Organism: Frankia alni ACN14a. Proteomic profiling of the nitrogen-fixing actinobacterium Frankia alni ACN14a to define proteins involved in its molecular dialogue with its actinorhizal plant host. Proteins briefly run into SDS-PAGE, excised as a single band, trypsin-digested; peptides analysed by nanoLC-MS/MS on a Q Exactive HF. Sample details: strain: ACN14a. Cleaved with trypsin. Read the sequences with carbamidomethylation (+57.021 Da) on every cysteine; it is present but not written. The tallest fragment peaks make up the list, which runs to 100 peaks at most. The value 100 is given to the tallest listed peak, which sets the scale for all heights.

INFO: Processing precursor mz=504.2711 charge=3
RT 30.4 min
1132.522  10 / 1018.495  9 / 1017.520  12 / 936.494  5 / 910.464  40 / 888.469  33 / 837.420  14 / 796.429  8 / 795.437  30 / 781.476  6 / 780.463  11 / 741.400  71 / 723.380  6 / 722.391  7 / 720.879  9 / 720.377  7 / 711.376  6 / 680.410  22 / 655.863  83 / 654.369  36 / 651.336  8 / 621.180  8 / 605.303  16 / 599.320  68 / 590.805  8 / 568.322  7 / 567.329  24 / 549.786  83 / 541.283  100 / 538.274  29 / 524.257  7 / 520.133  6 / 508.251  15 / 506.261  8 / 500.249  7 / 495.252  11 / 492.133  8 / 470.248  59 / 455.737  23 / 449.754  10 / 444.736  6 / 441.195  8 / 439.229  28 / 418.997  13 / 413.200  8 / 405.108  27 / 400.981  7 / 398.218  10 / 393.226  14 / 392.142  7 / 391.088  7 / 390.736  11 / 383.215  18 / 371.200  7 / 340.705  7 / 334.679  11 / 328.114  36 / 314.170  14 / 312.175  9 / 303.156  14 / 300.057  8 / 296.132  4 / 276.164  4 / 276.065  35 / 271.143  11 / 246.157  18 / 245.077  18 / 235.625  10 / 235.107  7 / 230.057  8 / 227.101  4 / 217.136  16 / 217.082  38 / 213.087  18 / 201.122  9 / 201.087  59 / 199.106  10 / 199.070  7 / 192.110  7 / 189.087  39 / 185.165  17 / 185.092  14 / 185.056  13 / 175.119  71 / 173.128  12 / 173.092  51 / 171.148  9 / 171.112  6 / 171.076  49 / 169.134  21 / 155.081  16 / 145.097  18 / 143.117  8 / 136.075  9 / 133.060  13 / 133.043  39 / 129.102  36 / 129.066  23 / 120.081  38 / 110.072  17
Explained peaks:
110.07	Imm-H
173.09	a2
175.12	y1
201.09	b2
314.17	b3
334.68	y5²⁺
549.79	y9²⁺
599.32	y10²⁺
651.34	y5-NH3
655.86	y11²⁺
711.38	y12-H2O²⁺
720.38	y12²⁺
720.88	y12²⁺ M+1
Suggested sequence: AELVSTIEHEARR
Estimated confidence: confident, 99%
Mods: none
Share of listed intensity explained: 24%
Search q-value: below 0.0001
Species: Frankia alni
Observed mass: 1509.791 Da
Probably mixed in: TDCDEFSLASHAR, 3+, precursor 503.55. Ions: b2 217.08, y2 246.16, y3 383.22, y4 470.25, y5 541.28, b5 621.18, y6 654.37, y7 741.40, y8 888.47